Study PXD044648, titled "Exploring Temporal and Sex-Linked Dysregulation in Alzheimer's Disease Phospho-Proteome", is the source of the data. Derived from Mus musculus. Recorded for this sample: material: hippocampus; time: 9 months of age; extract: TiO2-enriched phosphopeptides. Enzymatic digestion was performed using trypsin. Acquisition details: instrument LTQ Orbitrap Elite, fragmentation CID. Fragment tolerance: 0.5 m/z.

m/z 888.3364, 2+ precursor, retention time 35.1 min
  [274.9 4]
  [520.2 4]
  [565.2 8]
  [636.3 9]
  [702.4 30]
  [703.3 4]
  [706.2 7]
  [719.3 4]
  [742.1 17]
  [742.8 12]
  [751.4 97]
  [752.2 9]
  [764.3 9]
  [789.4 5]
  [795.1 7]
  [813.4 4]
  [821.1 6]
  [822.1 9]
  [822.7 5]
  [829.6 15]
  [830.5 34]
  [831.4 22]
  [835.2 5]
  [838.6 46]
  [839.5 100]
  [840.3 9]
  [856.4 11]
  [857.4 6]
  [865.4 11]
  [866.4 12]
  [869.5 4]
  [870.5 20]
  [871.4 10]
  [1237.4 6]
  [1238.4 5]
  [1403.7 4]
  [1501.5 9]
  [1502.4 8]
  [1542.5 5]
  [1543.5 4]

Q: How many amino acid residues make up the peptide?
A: It has 16 residues.

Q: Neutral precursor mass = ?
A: Multiplying (m/z − 1.00728) by 2 gives a neutral mass of 1774.658 Da.

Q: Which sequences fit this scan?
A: {"NC(cam)PS(ph)PM(ox)QTGAATDDSK": "highly likely, 95%"}

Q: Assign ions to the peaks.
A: y5 565.2 | y8 764.3 | y9 865.4 | y12 1237.4 | y14 1501.5 | y14++ 751.4 | b2 274.9 | b14 1542.5 | y14-H3PO4 1403.7 | y14-H3PO4++ 702.4 | b7-H3PO4 813.4 | y6 or b5 636.3 | prec-H3PO4++ 839.5 | y12 isotope 1238.4 | y14 isotope 1502.4 | b14 isotope 1543.5

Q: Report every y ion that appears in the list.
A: y5, y8, y9, y12 and y14.